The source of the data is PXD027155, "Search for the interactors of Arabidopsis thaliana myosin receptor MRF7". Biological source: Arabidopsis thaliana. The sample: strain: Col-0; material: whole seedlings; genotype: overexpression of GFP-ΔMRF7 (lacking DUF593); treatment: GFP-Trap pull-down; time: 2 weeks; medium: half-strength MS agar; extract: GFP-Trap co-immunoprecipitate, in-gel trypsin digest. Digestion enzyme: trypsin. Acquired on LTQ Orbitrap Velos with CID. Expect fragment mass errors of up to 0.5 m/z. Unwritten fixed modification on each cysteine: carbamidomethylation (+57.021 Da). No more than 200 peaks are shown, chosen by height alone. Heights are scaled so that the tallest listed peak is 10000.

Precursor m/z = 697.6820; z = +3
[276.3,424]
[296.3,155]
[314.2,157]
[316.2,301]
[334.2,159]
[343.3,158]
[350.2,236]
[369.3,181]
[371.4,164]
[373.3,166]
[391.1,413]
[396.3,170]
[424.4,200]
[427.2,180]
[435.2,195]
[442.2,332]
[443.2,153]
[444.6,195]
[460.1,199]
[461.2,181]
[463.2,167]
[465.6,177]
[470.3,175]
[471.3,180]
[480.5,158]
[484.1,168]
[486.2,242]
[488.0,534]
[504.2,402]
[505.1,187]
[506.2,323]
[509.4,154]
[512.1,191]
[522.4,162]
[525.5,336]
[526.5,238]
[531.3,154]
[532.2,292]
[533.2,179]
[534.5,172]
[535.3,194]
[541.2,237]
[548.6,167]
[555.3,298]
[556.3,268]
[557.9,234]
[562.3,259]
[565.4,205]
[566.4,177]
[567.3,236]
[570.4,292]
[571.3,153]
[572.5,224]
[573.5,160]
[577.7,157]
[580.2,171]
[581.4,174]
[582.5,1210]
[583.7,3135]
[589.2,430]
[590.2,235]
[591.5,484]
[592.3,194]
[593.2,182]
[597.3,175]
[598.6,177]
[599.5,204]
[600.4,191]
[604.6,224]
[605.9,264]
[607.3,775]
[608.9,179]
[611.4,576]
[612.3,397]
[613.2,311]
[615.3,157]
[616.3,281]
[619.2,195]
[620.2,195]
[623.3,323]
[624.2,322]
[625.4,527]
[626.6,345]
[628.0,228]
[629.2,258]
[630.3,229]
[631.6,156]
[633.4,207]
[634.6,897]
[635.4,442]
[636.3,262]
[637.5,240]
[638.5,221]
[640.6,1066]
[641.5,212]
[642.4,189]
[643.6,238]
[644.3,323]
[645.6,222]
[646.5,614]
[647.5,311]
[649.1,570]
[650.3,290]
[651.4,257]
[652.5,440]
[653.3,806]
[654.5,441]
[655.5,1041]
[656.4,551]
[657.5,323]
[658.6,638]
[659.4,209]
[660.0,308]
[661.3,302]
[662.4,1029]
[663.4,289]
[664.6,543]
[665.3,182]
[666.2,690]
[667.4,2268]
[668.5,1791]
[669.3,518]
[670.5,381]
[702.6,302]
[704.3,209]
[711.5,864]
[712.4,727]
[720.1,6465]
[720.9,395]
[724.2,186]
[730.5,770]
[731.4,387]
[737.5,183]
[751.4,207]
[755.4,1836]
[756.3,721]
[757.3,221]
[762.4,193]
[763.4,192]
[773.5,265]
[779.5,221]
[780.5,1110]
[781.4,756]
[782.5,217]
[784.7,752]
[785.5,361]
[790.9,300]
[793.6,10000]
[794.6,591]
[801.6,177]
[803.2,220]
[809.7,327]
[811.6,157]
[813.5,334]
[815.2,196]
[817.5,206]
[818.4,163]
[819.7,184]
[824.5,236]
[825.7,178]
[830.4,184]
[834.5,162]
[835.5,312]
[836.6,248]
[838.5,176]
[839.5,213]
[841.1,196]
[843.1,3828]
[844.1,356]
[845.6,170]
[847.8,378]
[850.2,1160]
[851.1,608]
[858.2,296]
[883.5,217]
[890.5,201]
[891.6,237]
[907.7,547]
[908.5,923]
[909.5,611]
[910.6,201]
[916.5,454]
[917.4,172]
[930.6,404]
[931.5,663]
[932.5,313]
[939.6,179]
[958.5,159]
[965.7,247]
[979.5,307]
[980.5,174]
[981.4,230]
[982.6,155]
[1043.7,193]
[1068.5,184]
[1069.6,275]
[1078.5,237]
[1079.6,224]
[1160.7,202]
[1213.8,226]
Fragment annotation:
- y8, 930.6
- y13^2, 720.1
- y15^2 +VF, 843.1
- y17^3 +SM[Oxidation], 640.6
- b5, 506.2
- b6 +F, 653.3
- y12-H2O^2, 662.4
- y17-H2O^3, 634.6
- y14^2 or y7, 793.6
- b6 M+1, 654.5
What it could be:
1. GDSM[Oxidation]VFPQGLLHFQLNSGK (80%)